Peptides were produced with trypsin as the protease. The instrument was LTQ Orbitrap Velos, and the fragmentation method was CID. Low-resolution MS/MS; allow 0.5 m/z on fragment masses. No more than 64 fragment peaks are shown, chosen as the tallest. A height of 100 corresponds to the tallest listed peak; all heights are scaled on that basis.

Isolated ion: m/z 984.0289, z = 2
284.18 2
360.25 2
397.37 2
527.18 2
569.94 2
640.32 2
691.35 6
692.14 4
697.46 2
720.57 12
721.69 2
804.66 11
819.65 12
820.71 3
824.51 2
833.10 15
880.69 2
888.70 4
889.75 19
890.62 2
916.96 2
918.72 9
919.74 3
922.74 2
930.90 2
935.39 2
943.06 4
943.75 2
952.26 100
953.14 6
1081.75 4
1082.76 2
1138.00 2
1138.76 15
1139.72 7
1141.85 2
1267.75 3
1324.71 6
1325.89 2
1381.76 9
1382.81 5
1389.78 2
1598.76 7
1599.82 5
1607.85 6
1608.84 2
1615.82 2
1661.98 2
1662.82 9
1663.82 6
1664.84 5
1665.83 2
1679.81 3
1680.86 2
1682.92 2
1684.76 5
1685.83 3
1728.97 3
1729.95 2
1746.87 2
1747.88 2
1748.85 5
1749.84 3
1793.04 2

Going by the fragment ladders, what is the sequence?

Precursor at m/z 984.0289 and 2+, hence neutral mass 1966.043 Da.

Beginning at water plus a proton (19.018), read the y ions from the C-terminus:
y(n) 720.57: +701.55 = a gap that this step does not resolve
y(n) 819.65: +99.08 = V
y(n) 918.72: +99.07 = V
y(n) 1081.75: +163.03 = Y
y(n) 1138.76: +57.01 = G
y(n) 1267.75: +128.99 = E
y(n) 1324.71: +56.96 = G
y(n) 1381.76: +57.05 = G
y(n) 1607.85: +226.09 = possibly E + P, or L/I + L/I (order not shown)
MH+ exceeds the last y ion by 359.20, corresponding to a gap that this step does not resolve

In the b series, reading runs from the N-terminus and begins at a proton (1.007):
b(n) 1679.81: +1678.80 = a gap that this step does not resolve
b(n) 1793.04: +113.23 = L/I
Spacing between the final b ion and MH+ minus water: 156.00 = R

From b 1679.81, y 720.57 and the neutral mass: 432.32 = K(+304.21)

These singly charged ions give only part of the sequence: [gap 359.20][gap 226.09]GGEGYVVK(itraq8)LR. Leu and Ile weigh the same, so both are written L.

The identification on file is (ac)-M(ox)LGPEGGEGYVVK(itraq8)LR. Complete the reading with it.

359.20 = (ac)-M(ox)LG (calculated 359.151)
226.09 = PE (calculated 226.095)
Its calculated mass is 1966.050 Da, and the precursor gives 1966.043.

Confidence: 99%
Annotation:
- 569.94: y(7)²⁺
- 691.35: y(10)²⁺
- 720.57: y(3)
- 721.69: y(3) 13C
- 804.66: y(12)²⁺
- 819.65: y(4)
- 820.71: y(4) 13C
- 833.10: y(13)²⁺
- 889.75: y(14)²⁺
- 918.72: y(5)
- 919.74: y(5) 13C
- 1081.75: y(6)
- 1082.76: y(6) 13C
- 1138.76: y(7)
- 1139.72: y(7) 13C
- 1267.75: y(8)
- 1324.71: y(9)
- 1325.89: y(9) 13C
- 1381.76: y(10)
- 1382.81: y(10) 13C
- 1607.85: y(12)
- 1608.84: y(12) 13C
- 1662.82: b(13)-NH3
- 1663.82: b(13)-NH3 13C
- 1679.81: b(13)
- 1680.86: b(13) 13C
- 1793.04: b(14)